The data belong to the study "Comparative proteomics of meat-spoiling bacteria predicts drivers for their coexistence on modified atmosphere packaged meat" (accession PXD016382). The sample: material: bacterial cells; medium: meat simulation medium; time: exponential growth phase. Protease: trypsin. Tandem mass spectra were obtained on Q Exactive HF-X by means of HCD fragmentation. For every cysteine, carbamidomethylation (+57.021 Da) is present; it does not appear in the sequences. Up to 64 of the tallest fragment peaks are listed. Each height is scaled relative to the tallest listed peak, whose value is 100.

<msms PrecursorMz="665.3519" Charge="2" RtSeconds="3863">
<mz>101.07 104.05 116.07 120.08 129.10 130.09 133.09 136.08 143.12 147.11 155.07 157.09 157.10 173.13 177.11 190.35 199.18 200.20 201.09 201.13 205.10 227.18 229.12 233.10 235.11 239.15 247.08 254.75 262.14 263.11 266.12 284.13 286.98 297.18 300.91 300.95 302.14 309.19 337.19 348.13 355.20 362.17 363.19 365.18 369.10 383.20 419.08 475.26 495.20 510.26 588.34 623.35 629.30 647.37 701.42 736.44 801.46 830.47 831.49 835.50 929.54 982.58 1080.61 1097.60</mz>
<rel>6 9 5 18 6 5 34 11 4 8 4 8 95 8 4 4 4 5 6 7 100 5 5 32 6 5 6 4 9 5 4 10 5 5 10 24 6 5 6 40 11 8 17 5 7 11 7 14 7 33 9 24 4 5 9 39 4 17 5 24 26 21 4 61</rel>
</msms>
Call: TMDFVLLFTDK (high)
PTMs: none | Elemental formula: C62H96N12O18S | Theoretical neutral mass: 1328.6686 Da | Matched intensity: 55% | Bonds covered: 9 of 10
Identified fragments: immonium M at 104.05; immonium F at 120.08; y1-H2O at 129.10; y1-NH3 at 130.09; y1 at 147.11; int(LL-CO) at 199.18; a2 at 205.10; int(LL) at 227.18; b2 at 233.10; int(DF-CO) at 235.11; int(MD) at 247.08; y2 at 262.14; int(DF) at 263.11; b3 at 348.13; int(DFV) at 362.17; y3 at 363.19; int(DFVL) at 475.26; b4 at 495.20; y4 at 510.26; y5 at 623.35; y6 at 736.44; y7 at 835.50; y8 at 982.58; y9 at 1097.60